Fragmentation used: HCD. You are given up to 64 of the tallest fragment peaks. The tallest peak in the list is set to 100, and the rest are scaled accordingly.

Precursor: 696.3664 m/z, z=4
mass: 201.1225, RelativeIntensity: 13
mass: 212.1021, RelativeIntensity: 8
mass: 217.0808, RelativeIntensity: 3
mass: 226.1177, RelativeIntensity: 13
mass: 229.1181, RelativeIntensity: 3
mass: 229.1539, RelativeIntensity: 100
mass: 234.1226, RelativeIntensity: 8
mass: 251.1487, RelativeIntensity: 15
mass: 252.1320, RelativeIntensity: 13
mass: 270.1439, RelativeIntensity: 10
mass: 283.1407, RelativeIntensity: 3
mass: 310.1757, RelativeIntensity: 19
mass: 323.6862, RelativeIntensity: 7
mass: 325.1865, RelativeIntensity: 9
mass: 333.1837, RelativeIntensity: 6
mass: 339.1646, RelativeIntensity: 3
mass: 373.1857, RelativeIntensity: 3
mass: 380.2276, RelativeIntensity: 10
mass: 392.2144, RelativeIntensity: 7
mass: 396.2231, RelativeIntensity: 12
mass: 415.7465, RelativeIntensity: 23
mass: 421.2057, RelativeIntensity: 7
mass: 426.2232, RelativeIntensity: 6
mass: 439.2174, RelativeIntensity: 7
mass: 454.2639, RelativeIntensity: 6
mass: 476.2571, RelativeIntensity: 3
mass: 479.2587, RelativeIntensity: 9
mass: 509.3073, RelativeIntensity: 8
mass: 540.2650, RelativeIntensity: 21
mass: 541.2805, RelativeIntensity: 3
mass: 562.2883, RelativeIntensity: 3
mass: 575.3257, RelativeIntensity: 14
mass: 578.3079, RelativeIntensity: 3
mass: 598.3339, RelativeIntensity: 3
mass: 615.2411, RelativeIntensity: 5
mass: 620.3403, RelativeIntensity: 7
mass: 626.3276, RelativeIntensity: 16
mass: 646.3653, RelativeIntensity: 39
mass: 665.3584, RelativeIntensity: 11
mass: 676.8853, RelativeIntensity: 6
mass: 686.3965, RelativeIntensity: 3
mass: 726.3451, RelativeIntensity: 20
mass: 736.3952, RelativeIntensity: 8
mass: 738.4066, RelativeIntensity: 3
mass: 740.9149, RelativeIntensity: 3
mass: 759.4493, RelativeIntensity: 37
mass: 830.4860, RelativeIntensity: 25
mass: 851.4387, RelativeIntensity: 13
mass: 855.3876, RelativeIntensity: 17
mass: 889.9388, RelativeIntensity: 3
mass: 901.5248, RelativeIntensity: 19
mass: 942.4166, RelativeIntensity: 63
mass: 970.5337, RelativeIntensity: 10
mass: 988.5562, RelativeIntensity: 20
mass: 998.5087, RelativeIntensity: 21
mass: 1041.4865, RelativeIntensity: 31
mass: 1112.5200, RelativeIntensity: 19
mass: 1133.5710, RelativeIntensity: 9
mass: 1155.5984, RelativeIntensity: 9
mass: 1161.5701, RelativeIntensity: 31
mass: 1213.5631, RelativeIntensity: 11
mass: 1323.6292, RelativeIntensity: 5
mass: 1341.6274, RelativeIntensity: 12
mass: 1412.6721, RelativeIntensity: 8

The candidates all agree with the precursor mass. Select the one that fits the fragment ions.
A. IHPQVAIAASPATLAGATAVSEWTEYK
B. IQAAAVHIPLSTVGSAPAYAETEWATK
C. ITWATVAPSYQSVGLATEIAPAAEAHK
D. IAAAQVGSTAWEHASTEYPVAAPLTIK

Option A, IHPQVAIAASPATLAGATAVSEWTEYK.

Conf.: very strong
Fragment annotation:
- 217.0808: int SE
- 226.1177: int PQ
- 251.1487: b2
- 252.1320: int PAT-H2O
- 270.1439: int PAT
- 310.1757: y2
- 323.6862: b6(2+)
- 325.1865: int PQV
- 380.2276: b7(2+)
- 396.2231: int PQVA
- 415.7465: b8(2+)
- 421.2057: y3-H2O
- 439.2174: y3
- 454.2639: int PATLA
- 476.2571: b4
- 509.3073: int PQVAI
- 540.2650: y4
- 575.3257: b5
- 620.3403: b13-H2O(2+)
- 646.3653: b6
- 676.8853: b14-H2O(2+)
- 726.3451: y5
- 740.9149: b16-H2O(2+)
- 759.4493: b7
- 830.4860: b8
- 855.3876: y6
- 901.5248: b9
- 942.4166: y7
- 988.5562: b10
- 1041.4865: y8
- 1112.5200: y9
- 1213.5631: y10
- 1323.6292: y12-H2O
- 1341.6274: y12
- 1412.6721: y13